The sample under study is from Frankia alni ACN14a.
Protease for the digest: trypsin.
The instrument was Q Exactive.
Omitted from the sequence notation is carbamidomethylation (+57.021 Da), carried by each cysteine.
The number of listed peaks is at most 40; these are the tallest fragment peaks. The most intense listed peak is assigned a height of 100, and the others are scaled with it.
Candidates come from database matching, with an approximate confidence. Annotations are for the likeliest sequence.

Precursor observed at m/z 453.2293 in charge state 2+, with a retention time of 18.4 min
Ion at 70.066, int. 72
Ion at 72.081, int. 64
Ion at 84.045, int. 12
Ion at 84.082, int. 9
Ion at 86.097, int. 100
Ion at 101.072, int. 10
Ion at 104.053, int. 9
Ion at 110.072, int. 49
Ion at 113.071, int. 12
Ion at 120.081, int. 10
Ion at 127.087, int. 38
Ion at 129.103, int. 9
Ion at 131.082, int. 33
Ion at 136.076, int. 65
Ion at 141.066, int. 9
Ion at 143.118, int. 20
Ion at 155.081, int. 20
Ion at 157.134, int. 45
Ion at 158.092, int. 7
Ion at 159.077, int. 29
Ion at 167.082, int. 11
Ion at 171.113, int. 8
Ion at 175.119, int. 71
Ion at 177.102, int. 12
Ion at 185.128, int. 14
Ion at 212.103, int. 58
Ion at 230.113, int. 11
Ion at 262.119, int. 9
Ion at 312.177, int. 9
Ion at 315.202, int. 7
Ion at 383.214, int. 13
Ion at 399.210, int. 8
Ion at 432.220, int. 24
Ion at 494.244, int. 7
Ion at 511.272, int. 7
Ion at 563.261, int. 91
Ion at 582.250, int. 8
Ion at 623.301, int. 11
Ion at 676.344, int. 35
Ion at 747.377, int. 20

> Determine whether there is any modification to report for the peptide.
Modifications to report: none.

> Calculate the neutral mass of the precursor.
904.444 Da, where the mass equals 2 times (m/z − 1.00728).

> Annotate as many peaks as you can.
175.119 = y_1 | 432.220 = y_3 | 563.261 = y_4 | 676.344 = y_5 | 747.377 = y_6 | 159.077 = b_2 | 230.113 = b_3 | 158.092 = y_1-NH3 | 141.066 = b_2-H2O | 212.103 = b_3-H2O | 131.082 = a_2 | 157.134 = int AI-CO | 185.128 = int AI | 84.045 = imm. E-H2O | 86.097 = imm. L/I | 101.072 = imm. Q | 104.053 = imm. M

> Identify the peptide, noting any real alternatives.
ASAIMQER (0.99)

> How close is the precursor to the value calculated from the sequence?
The computed m/z is 453.2291; the error is therefore +0.4 ppm.

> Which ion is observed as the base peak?
Peak m/z 86.097 -> imm. L/I: the immonium ion of leucine or isoleucine.